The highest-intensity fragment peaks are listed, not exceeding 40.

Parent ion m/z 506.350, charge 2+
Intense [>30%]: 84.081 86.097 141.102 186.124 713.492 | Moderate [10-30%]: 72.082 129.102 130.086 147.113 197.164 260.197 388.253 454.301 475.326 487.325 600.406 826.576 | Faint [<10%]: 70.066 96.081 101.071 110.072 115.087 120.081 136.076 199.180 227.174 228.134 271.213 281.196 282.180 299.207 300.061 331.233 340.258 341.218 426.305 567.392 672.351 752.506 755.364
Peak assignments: 147.113 y1, 260.197 y2, 331.233 y3, 388.253 y4, 487.325 y5, 600.406 y6, 713.492 y7, 826.576 y8, 186.124 b1, 299.207 b2, 752.506 b7, 129.102 y1-18, 130.086 y1-17, 281.196 b2-18, 282.180 b2-17, 271.213 a2, 199.180 int(LL-28), 227.174 int(LL), 228.134 int(VGA), 340.258 int(LLI), 341.218 int(IVGA), 72.082 imm V, 84.081 imm K-17, 86.097 imm L/I
ID: [+57.0215]-KLLIVGALK
ID confidence: fair, 80%
Other contenders: K[+57.0215]LLIVGALK (speculative, 10%)
From protein: Soluble lytic murein transglycosylase SdpA (sdpA, A0A0H3C7P1) | Residues: 308-316 | Taxon: Caulobacter vibrioides | Neutral mass: 1010.685 Da

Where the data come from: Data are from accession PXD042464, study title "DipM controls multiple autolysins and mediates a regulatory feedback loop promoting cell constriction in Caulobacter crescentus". In terms of species, the sample is from Caulobacter vibrioides. Digested with trypsin. Acquisition details: instrument Q Exactive Plus, fragmentation HCD.